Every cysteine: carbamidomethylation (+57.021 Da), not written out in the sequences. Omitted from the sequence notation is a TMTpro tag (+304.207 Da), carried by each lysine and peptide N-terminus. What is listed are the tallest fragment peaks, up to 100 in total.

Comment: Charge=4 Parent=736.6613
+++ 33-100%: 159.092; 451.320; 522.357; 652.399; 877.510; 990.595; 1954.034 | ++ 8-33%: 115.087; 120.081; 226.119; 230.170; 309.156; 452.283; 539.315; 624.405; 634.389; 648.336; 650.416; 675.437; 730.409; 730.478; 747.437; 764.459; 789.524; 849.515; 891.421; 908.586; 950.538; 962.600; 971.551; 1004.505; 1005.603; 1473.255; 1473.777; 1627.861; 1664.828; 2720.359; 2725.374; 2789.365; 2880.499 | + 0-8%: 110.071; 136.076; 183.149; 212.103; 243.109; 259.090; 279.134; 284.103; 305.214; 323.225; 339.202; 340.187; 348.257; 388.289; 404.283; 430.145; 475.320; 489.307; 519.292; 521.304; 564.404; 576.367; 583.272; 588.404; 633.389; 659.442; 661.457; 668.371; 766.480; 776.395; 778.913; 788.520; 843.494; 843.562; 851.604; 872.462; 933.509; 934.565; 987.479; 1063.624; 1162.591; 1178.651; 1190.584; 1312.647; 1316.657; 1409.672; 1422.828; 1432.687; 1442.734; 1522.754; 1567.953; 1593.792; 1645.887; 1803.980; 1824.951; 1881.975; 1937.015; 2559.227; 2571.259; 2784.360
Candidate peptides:
- FSLPQLPPNPLEQDLWNQAK 0.99
Monoisotopic mass: 2942.6151 Da
Precursor error: +0.3 ppm
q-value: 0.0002
Residues whose order the peaks leave open: P4-Q5, P7-N9, P10-Q13
Fragment matches:
imm F 120.08
imm W 159.09
PN internal 212.10
PQ internal 226.12
NQ internal 243.11
cleaved tag 305.21
PPN internal 309.16
LPQ internal 339.20
PLE internal 340.19
y(1) 451.32
b(1) 452.28
PPNPL internal 519.29
b(2)-H2O 521.30
y(2) 522.36
b(2) 539.32
PLEQD internal 583.27
a(3) 624.41
y(3)-NH3 633.39
b(3)-H2O 634.39
PPNPLE internal 648.34
y(3) 650.42
b(3) 652.40
y(4)-NH3 747.44
y(4) 764.46
a(5) 849.52
b(5) 877.51
y(5)-NH3 933.51
y(5) 950.54
a(6) 962.60
b(6) 990.60
y(6) 1063.62
y(7) 1178.65
y(11) 1645.89
y(14)-NH3 1937.02
y(14) 1954.03

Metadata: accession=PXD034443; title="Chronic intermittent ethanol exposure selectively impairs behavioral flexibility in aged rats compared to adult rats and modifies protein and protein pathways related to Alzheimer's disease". The sample analysed here came from Rattus norvegicus. The sample: material: hippocampus; time: young adult (8 weeks old at start); tmt mix: ethanol gavage and water gavage rats; fraction: 14. Proteins were subjected to digestion with trypsin. MS/MS acquired on Q Exactive HF.